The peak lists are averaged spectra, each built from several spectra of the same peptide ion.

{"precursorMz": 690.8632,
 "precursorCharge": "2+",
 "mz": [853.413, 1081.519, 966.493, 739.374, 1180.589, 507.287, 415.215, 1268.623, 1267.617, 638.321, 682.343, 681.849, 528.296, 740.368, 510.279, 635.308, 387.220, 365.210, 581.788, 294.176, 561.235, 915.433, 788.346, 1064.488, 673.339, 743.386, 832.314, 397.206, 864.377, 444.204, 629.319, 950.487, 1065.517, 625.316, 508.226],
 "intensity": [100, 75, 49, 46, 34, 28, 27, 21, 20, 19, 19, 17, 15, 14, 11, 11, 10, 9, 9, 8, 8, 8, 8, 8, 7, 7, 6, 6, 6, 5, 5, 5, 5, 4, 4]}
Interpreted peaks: y2 294.176, y3 365.210, y5 507.287, y6 638.321, y7 739.374, y8 853.413, y9 966.493, y10 1081.519, y11 1180.589, y12 1267.617, b4 415.215, b5 528.296, b7 743.386, y10-NH3 1064.488, y11-H2O^2 581.788, b4-H2O 397.206, b5-H2O 510.279, b6-NH3 625.316, a4 387.220, parent-H2O^2 681.849, parent-NH3^2 682.343, DLNT internal 444.204, y7 isotope 740.368, y12 isotope 1268.623
Ranking: {"ISVDLNTMAAAFK": "99%"}
Chemical formula: C61H101N15O19S
Theoretical neutral mass: 1379.7119 Da
Bonds covered: 10 of 12

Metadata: This sample is of Zea mays origin. Ions fragmented via CID.